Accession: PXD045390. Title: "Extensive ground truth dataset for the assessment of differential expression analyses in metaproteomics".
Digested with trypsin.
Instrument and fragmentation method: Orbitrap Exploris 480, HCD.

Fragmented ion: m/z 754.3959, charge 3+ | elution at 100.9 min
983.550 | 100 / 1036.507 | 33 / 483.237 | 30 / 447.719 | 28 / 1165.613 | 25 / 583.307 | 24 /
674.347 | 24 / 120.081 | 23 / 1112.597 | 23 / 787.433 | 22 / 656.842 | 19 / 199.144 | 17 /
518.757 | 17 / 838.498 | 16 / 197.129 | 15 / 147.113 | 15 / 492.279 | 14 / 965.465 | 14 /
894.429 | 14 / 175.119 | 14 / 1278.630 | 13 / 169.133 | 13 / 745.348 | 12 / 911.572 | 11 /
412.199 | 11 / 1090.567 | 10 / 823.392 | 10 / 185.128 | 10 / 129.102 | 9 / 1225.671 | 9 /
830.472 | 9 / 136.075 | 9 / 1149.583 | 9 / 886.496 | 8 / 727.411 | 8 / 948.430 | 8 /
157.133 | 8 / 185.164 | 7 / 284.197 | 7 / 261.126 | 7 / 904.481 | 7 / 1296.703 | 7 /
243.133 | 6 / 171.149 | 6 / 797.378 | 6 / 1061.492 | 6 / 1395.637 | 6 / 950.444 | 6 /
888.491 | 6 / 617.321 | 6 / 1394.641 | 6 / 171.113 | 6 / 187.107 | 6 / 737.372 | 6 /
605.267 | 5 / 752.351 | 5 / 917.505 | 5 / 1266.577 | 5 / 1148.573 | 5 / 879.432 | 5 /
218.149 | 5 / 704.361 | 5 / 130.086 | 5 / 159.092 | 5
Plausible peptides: {"THVSTPEAAAALEPVIGAELER": "99%"}
PTMs: none
Calculated monoisotopic mass: 2260.1699 Da
Mass error: -1.8 ppm
Explained intensity: 58%
Bond coverage: 12 of 21
Protein's organism: Rhizobium johnstonii
Residues whose order the peaks leave open: T1-E7, A18-E21
Peak assignments:
983.550 → y9+
1036.507 → b11+
483.237 → b10++
447.719 → b9++
674.347 → y6+
1112.597 → y10+
787.433 → y7+
518.757 → b11++
197.129 → int PV
492.279 → y9++
965.465 → b10+
894.429 → b9+
175.119 → y1+
1278.630 → b13+
169.133 → int PV-CO
412.199 → b8++
823.392 → b8+
185.128 → int AL
1225.671 → y11+
1149.583 → b12+
886.496 → y8+
157.133 → int AL-CO
1296.703 → y12+
243.133 → int LE
617.321 → y5+
171.113 → int IG
187.107 → int VS
752.351 → b7+